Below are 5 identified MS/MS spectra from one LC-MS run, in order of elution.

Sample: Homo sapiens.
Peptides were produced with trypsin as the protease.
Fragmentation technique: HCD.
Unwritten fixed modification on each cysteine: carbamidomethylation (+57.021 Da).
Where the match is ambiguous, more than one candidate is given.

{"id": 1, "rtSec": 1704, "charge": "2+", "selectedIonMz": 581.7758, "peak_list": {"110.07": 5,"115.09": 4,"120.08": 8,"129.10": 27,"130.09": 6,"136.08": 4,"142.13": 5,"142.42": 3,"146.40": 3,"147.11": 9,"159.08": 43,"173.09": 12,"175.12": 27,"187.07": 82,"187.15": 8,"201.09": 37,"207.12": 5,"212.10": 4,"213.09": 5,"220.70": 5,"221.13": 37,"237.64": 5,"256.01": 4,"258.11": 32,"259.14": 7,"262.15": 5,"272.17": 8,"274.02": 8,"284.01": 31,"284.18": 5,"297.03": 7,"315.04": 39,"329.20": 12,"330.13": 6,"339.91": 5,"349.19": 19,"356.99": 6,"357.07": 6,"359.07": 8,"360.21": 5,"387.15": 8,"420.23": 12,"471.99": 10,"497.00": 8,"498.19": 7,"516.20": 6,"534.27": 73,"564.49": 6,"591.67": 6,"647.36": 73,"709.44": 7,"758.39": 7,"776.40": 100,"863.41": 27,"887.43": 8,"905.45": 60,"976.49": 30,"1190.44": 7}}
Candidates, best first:
#1 DAAEELNASSR (very high, 99%)
Fragment matches: 159.08 (a2), 173.09 (int. AE-CO), 175.12 (y1), 187.07 (b2), 201.09 (int. AE), 258.11 (b3), 262.15 (y2), 330.13 (int. AEE), 349.19 (y3), 387.15 (b4), 420.23 (y4), 498.19 (b5-H2O), 516.20 (b5), 534.27 (y5), 647.36 (y6), 758.39 (y7-H2O), 776.40 (y7), 887.43 (y8-H2O), 905.45 (y8), 976.49 (y9)

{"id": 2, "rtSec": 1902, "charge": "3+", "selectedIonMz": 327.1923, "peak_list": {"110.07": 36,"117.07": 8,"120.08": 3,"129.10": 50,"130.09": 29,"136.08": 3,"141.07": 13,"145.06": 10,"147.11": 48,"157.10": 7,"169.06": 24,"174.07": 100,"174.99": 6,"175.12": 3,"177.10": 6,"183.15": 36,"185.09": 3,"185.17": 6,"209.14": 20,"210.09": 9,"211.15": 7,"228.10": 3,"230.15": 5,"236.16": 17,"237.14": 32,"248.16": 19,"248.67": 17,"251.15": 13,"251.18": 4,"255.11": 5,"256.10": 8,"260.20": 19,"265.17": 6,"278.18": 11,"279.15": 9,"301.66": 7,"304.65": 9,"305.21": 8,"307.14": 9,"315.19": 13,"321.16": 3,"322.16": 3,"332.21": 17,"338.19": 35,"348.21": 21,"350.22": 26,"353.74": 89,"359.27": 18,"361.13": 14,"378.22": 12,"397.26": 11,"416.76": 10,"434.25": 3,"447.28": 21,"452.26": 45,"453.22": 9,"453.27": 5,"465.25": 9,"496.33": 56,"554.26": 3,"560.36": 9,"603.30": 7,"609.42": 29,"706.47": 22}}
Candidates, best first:
#1 Q[Deamidated]GSPIHVLK (very high, 98%)
Fragment matches: 110.07 (imm H), 129.10 (y1-H2O), 130.09 (y1-NH3), 147.11 (y1), 169.06 (b2-H2O), 236.16 (y6³⁺), 248.67 (y4²⁺), 256.10 (b3-H2O), 260.20 (y2), 265.17 (y7³⁺), 305.21 (y5²⁺), 348.21 (int. PIH), 350.22 (int. IHV), 353.74 (y6²⁺), 359.27 (y3), 397.26 (y7²⁺), 416.76 (y8-H2O²⁺), 447.28 (int. PIHV), 496.33 (y4), 560.36 (int. PIHVL), 603.30 (b6-H2O), 609.42 (y5), 706.47 (y6)

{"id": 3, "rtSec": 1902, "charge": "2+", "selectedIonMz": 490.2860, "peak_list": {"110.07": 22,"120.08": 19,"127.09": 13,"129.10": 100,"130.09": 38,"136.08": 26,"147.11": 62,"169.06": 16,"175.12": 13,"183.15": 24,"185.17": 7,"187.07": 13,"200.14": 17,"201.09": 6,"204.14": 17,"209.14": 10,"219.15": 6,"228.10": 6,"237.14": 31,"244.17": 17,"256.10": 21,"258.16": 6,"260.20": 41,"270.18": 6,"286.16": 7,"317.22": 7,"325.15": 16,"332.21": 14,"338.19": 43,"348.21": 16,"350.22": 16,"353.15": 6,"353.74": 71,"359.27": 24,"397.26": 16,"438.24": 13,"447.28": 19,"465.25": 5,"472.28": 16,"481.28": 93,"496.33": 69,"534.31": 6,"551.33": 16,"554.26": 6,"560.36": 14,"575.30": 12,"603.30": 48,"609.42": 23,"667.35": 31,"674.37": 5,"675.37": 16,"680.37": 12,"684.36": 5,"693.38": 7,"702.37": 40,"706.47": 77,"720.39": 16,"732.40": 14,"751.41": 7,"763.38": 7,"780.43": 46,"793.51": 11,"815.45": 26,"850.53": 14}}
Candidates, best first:
#1 Q[Deamidated]GSPIHVLK (very high, 99%)
Fragment matches: 110.07 (imm H), 129.10 (y1-H2O), 130.09 (y1-NH3), 147.11 (y1), 169.06 (b2-H2O), 187.07 (b2), 209.14 (int. HV-CO), 237.14 (int. HV), 256.10 (b3-H2O), 260.20 (y2), 348.21 (int. PIH), 350.22 (int. IHV), 353.15 (b4-H2O), 353.74 (y6²⁺), 359.27 (y3), 397.26 (y7²⁺), 447.28 (int. PIHV), 481.28 (precursor-H2O²⁺), 496.33 (y4), 560.36 (int. PIHVL), 603.30 (b6-H2O), 609.42 (y5), 702.37 (b7-H2O), 706.47 (y6), 793.51 (y7), 815.45 (b8-H2O), 850.53 (y8)

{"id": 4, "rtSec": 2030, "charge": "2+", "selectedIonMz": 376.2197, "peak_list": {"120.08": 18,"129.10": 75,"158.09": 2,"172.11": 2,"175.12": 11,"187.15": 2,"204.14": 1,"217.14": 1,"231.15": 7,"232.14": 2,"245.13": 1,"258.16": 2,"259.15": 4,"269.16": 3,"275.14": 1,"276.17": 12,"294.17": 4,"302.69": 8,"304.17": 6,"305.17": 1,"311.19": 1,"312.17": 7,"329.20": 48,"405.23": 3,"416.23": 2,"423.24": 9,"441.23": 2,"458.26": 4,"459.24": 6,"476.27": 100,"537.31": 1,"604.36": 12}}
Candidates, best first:
#1 FKFPGR (very high, 99%)
Fragment matches: 120.08 (imm F), 158.09 (y1-NH3), 175.12 (y1), 217.14 (int. FP-CO), 232.14 (y2), 245.13 (int. FP), 258.16 (b2-H2O), 259.15 (b2-NH3), 276.17 (b2), 294.17 (y5-NH3²⁺), 302.69 (y5²⁺), 311.19 (y3-H2O), 312.17 (y3-NH3), 329.20 (y3), 405.23 (b3-H2O), 423.24 (b3), 458.26 (y4-H2O), 459.24 (y4-NH3), 476.27 (y4), 604.36 (y5)

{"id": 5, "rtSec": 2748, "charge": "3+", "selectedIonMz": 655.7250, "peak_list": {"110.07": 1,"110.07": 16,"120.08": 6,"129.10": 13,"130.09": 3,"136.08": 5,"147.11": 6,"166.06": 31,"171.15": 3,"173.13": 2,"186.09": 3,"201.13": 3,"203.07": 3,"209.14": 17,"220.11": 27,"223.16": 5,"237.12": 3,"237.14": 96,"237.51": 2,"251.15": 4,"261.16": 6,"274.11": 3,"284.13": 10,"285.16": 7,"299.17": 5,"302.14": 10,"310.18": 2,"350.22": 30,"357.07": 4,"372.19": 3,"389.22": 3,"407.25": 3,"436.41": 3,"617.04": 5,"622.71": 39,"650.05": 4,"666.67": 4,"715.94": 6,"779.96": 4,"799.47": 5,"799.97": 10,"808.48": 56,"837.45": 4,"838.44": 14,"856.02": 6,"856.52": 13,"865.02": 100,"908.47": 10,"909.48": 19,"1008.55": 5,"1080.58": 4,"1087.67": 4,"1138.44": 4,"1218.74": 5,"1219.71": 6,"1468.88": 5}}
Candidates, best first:
#1 VHIGQVIMSIRTKLQNK (very high, 99%)
Fragment matches: 110.07 (b2-H2O²⁺), 110.07 (imm H), 129.10 (y1-H2O), 130.09 (y1-NH3), 147.11 (y1), 173.13 (int. SI-CO), 186.09 (int. GQ), 201.13 (int. SI), 209.14 (a2), 223.16 (int. HI-CO), 237.14 (b2), 251.15 (int. HI), 261.16 (y2), 285.16 (int. GQV), 299.17 (int. IGQ), 350.22 (b3), 372.19 (y3-NH3), 389.22 (y3), 407.25 (b4), 622.71 (y16³⁺), 650.05 (precursor-NH3³⁺), 715.94 (y12²⁺), 779.96 (y13²⁺), 799.47 (y14-H2O²⁺), 799.97 (y14-NH3²⁺), 808.48 (y14²⁺), 856.02 (y15-H2O²⁺), 856.52 (y15-NH3²⁺), 865.02 (y15²⁺), 1087.67 (y9)